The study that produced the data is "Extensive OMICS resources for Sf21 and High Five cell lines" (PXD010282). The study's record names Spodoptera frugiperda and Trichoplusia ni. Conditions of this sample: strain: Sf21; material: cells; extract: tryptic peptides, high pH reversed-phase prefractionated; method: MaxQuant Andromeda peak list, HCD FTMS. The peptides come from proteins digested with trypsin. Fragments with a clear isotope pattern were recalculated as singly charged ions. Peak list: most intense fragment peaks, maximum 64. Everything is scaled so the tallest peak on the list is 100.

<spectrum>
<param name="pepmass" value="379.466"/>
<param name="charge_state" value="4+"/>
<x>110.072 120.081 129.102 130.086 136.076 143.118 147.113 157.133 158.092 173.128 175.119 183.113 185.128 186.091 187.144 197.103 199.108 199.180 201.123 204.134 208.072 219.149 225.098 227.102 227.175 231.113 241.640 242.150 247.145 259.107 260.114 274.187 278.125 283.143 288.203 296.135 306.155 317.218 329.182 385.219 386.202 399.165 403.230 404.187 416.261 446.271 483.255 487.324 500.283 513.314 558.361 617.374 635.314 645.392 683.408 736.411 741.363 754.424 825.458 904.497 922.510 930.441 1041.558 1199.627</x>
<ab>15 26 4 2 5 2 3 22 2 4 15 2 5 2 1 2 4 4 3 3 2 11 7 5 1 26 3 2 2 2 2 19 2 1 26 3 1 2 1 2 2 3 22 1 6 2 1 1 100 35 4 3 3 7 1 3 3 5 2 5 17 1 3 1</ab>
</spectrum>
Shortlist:
1. ALLASHPAHTIDLR, almost certain, 99%
PTMs: none; Calculated mass: 1513.8365 Da; Explained intensity: 33%; Neutral mass: 1513.835 Da; Order taken from the database: A1-L2, L3-H6, H9-I11
Peak identities: 175.119 -> y1 | 288.203 -> y2 | 403.230 -> y3 | 754.424 -> y6 | 825.458 -> y7 | 922.510 -> y8 | 185.128 -> b2 | 158.092 -> y1-NH3 | 385.219 -> y3-H2O | 386.202 -> y3-NH3 | 736.411 -> y6-H2O | 904.497 -> y8-H2O | 1041.558 -> y9-H2O | 1199.627 -> y11-H2O | 157.133 -> a2 | 278.125 -> internal-ASH-H2O | 296.135 -> internal-ASH | 306.155 -> internal-HPA | 635.314 -> internal-PAHTID | 110.072 -> immonium H